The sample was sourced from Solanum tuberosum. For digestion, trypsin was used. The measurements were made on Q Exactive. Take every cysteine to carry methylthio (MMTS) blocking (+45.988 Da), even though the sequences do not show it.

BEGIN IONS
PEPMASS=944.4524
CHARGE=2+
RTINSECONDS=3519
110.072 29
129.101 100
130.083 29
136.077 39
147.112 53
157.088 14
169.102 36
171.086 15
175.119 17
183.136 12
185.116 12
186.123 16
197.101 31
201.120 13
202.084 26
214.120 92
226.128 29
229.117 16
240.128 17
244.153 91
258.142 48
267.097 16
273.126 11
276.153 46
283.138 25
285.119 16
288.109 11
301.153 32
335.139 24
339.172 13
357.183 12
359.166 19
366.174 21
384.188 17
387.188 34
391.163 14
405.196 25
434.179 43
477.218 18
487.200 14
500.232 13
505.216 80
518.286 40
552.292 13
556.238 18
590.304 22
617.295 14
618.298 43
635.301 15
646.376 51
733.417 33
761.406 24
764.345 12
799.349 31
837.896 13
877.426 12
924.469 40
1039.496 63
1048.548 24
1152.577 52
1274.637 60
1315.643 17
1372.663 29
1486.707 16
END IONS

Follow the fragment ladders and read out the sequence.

Precursor m/z = 944.4524, charge = 2+, neutral mass = 1886.890 Da.

y ions, from the C-terminus, starting at water plus a proton (19.018):
y1 147.112: +128.094 = K
y2 276.153: +129.041 = E
y3 405.196: +129.043 = E
y4 518.286: +113.090 = L/I
y5 646.376: +128.090 = K
y6 761.406: +115.030 = D
y7 924.469: +163.063 = Y
y8 1039.496: +115.027 = D
y9 1152.577: +113.081 = L/I
y10 1315.643: +163.066 = Y
y11 1372.663: +57.020 = G
y12 1486.707: +114.044 = N
Spacing between the final y ion and MH+: 401.19 = unidentified residues

Beginning at a proton (1.007), read the b ions from the N-terminus:
b2 214.120: +213.113 = possibly G + R, or N + V (order not shown)
b3 301.153: +87.033 = S

Across the two ladders, b 301.153 to the complement of y 1486.707: 101.04 = T

Sequence with mass gaps: <gap 213.113>STNGYLDYDKLEEK. Mass does not tell L from I, so L stands for either.

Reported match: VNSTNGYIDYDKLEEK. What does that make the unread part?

213.113 Da is VN, whose residues add up to 213.111.
Calculated mass 1886.890 Da; observed 1886.890 Da.

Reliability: 0.99
Labelled peaks: 129.101 [y1-18], 136.077 [imm(Y)], 147.112 [y1], 186.123 [a2], 202.084 [internal NS], 214.120 [b2], 229.117 [internal ID], 258.142 [y2-18], 276.153 [y2], 283.138 [b3-18], 301.153 [b3], 384.188 [b4-18], 387.188 [y3-18], 405.196 [y3], 518.286 [y4], 556.238 [b6-17], 646.376 [y5], 761.406 [y6], 837.896 [y14^2+], 924.469 [y7], 1039.496 [y8], 1152.577 [y9], 1315.643 [y10], 1372.663 [y11], 1486.707 [y12]